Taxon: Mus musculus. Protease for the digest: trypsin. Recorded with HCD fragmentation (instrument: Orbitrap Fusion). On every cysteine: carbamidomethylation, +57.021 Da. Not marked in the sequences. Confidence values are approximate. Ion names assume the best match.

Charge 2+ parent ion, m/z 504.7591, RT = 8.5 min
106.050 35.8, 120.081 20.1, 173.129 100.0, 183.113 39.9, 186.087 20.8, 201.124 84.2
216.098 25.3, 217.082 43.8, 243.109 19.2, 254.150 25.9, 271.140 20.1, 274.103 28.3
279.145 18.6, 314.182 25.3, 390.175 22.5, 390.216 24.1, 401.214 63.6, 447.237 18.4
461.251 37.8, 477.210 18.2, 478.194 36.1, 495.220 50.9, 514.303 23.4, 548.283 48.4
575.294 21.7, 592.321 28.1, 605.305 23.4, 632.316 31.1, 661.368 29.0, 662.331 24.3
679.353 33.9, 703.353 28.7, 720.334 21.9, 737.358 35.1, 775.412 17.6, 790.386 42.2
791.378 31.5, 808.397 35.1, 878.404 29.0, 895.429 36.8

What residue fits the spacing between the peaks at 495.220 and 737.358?
The interval measures 242.138 and matches lysine (K) with a diglycine remnant of ubiquitin, residue mass 242.138.

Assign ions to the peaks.
106.050 -> y1 | 495.220 -> y5 | 737.358 -> y6 | 808.397 -> y7 | 895.429 -> y8 | 201.124 -> b2 | 514.303 -> b4 | 661.368 -> b5 | 775.412 -> b7 | 216.098 -> y2-H2O | 217.082 -> y2-NH3 | 274.103 -> y3-NH3 | 477.210 -> y5-H2O | 478.194 -> y5-NH3 | 720.334 -> y6-NH3 | 790.386 -> y7-H2O | 878.404 -> y8-NH3 | 183.113 -> b2-H2O | 254.150 -> b3-H2O | 173.129 -> a2 | 186.087 -> int GQ | 243.109 -> int GGQ | 314.182 -> int AK[+114.0429] | 390.175 -> int FGGQ | 390.216 -> int K[+114.0429]F | 401.214 -> int SAK[+114.0429] | 447.237 -> int K[+114.0429]FG | 461.251 -> int AK[+114.0429]F | 548.283 -> int SAK[+114.0429]F | 120.081 -> F immonium

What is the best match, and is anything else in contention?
{"LSAK[+114.0429]FGGQS": 0.99}

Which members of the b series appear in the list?
b2, b4, b5 and b7.

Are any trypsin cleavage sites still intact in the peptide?
Zero.

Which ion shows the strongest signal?
m/z 173.129: a2, the first 2 residues (LS), charge 1+, minus CO.

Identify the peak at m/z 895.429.
The ion at m/z 895.429 is y8, corresponding to the last 8 residues (SAKFGGQS), charge 1+.